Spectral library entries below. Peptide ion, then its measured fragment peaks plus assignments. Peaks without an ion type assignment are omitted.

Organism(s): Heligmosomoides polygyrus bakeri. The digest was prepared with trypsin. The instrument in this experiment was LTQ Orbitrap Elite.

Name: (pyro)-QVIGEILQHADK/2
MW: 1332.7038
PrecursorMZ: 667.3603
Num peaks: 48
102.055 45 imm(E)
110.071 33 imm(H)
143.118 21 int. IG-CO
147.113 190 y(1)
171.113 109 int. IG
187.071 427 int. GE
209.104 47 int. HA
211.108 54 b(2)
215.139 38 int. EI-CO
227.176 31 int. IL
243.134 31 int. EI
262.140 233 y(2)
266.126 20 int. QH
296.197 199 a(3)
300.156 751 int. IGE
324.189 640 b(3)
333.178 266 y(3)
353.219 52 a(4)
381.214 523 b(4)
412.736 121 y(7) 2+
413.240 152 int. IGEI
450.247 43 int. LQHA
468.253 101 y(8)-H2O 2+
470.237 573 y(4)
477.258 117 y(8) 2+
482.263 80 a(5)
496.762 87 y(9)-H2O 2+
505.768 951 y(9) 2+
510.258 569 b(5)
553.305 71 y(10)-H2O 2+
562.311 759 y(10) 2+
581.271 158 y(5)-NH3
595.348 56 a(6)
598.296 420 y(5)
623.342 201 b(6)
658.355 131 prec-H2O 2+
693.372 44 y(6)-H2O
711.380 999 y(6)
736.426 51 b(7)
824.465 781 y(7)
935.498 39 y(8)-H2O
953.507 231 y(8)
992.516 103 y(9)-H2O
1001.544 54 b(9)
1010.529 999 y(9)
1072.584 44 b(10)
1123.612 71 y(10)
1187.609 78 b(11)
Estimated confidence: 99%

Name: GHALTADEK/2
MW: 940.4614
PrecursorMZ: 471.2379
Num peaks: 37
102.054 23 imm(E)
110.071 42 imm(H)
129.101 144 y(1)-H2O
147.112 151 y(1)
167.092 307 a(2)
185.128 14 int. AL
195.087 999 b(2)
209.103 24 int. HA
238.130 22 a(3)
245.077 13 int. DE
248.114 40 b(3)-H2O
258.145 348 y(2)-H2O
266.125 470 b(3)
276.155 408 y(2)
286.176 25 int. ALT
288.119 45 int. TAD
351.214 37 a(4)
373.172 15 y(3)-H2O
379.209 122 b(4)
391.182 87 y(3)
401.203 15 int. LTAD
417.162 18 int. TADE
442.728 179 y(8) 2+
462.221 108 y(4)
480.257 57 b(5)
533.284 31 b(6)-H2O
545.256 16 y(5)-H2O
551.295 41 b(6)
563.268 203 y(5)
648.310 31 b(7)-H2O
658.342 18 y(6)-H2O
666.321 222 b(7)
676.352 291 y(6)
729.380 39 y(7)-H2O
747.389 792 y(7)
777.354 15 b(8)-H2O
795.364 51 b(8)
Estimated confidence: 99%

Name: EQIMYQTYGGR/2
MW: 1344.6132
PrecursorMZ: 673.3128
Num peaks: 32
102.053 105 a(1)
104.052 34 imm(M)
136.075 83 imm(Y)
175.119 66 y(1)
217.137 79 int. IM-CO
230.113 70 a(2)
232.140 47 y(2)
240.097 609 b(2)-H2O
245.132 54 int. IM
258.108 999 b(2)
289.162 201 y(3)
292.129 46 int. YQ
332.164 14 y(6)-H2O 2+
343.198 18 a(3)
353.182 699 b(3)-H2O
371.192 339 b(3)
435.200 17 y(4)-NH3
452.226 193 y(4)
484.223 130 b(4)-H2O
488.221 19 y(8) 2+
502.234 34 b(4)
536.257 30 int. QIMY
553.274 392 y(5)
599.788 54 y(10)-H2O 2+
647.288 34 b(5)-H2O
664.308 98 prec-H2O 2+
681.332 606 y(6)
827.373 50 y(7)-NH3
844.395 982 y(7)
958.415 37 y(8)-NH3
975.435 970 y(8)
1088.519 600 y(9)
Estimated confidence: 99%

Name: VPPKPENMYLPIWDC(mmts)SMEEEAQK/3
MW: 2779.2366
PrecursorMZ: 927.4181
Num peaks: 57
104.052 33 imm(M)
136.075 261 imm(Y)
147.112 70 y(1)
159.091 222 imm(W)
169.133 183 a(2)
183.148 430 int. LP-CO
197.128 237 b(2)
200.103 33 int. AQ
211.144 304 int. LP
258.142 34 y(2)-NH3
275.172 56 y(2)
302.114 56 int. WD
323.208 139 int. PPK
346.209 114 y(3)
397.224 95 int. PIW
422.277 27 b(4)
438.716 27 b(8)-NH3 2+
447.232 142 b(8) 2+
475.252 94 y(4)
512.252 218 int. PIWD
520.250 81 b(9)-NH3 2+
528.764 288 b(9) 2+
585.306 244 b(10) 2+
604.294 112 y(5)
633.830 215 b(11) 2+
661.250 28 int. PIWDC(mmts)
690.375 65 b(12) 2+
692.748 108 y(11)-NH3 2+
697.337 22 int. PKPENM
701.260 83 y(11) 2+
733.337 154 y(6)
762.417 40 b(7)
783.416 55 b(13) 2+
797.324 50 y(13)-H2O 2+
806.329 892 y(13) 2+
832.406 27 b(14)-NH3 2+
840.924 46 b(14) 2+
862.870 132 y(14) 2+
864.376 159 y(7)
876.425 24 b(8)-NH3
893.456 206 b(8)
951.409 200 y(8)
1056.515 407 b(9)
1100.405 343 y(9)
1141.609 71 a(10)
1152.574 48 b(10)-NH3
1169.602 999 b(10)
1197.415 29 y(10)-H2O
1215.431 494 y(10)
1292.564 86 y(21) 2+
1379.741 214 b(12)
1383.499 31 y(11)-H2O
1401.511 668 y(11)
1514.597 119 y(12)
1593.631 31 y(13)-H2O
1611.647 519 y(13)
1724.740 23 y(14)
Estimated confidence: 99%